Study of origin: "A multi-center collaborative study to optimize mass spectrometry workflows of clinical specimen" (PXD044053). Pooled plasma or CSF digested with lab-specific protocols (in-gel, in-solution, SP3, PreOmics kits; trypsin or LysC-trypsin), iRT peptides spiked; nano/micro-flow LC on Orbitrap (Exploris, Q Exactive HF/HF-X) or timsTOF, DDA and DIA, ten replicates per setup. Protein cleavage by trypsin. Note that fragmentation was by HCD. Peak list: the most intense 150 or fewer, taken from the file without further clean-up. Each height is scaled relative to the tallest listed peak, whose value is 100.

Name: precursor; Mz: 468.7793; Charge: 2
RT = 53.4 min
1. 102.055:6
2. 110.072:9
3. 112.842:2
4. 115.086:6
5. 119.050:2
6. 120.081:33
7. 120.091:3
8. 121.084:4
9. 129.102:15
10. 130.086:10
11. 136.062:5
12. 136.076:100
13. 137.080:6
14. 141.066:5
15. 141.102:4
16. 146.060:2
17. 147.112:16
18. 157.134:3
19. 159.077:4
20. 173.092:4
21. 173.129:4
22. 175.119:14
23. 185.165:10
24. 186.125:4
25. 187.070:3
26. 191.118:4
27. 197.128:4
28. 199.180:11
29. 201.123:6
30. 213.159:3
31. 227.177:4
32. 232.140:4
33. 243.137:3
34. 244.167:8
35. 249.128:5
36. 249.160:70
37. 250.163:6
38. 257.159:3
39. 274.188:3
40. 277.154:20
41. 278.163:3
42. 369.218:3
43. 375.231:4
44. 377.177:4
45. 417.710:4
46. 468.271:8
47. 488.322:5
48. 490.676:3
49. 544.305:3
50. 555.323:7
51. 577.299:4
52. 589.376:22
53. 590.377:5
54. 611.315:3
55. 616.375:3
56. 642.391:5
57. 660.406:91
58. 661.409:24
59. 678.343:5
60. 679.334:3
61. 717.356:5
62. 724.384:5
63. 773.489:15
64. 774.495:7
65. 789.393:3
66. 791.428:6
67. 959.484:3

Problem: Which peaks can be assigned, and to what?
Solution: y1 (175.119), y2 (274.188), y3 (375.231), y4 (488.322), y5 (589.376), y6 (660.406), y7 (773.489), b2 (277.154), y2-NH3 (257.159), y6-H2O (642.391), b5-H2O (544.305), a2 (249.160), internal AT (173.092), internal TV-CO (173.129), internal TV (201.123), imm. Y (136.076), imm. Y 13C (137.080), a2 13C (250.163), y5 13C (590.377), y6 13C (661.409), y7 13C (774.495)

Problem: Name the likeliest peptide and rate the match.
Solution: YLATLTVR
Probability: 0.99
Also possible: none close

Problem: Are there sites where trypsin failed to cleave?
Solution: None were missed.

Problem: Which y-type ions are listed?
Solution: y1, y2, y3, y4, y5, y6 and y7.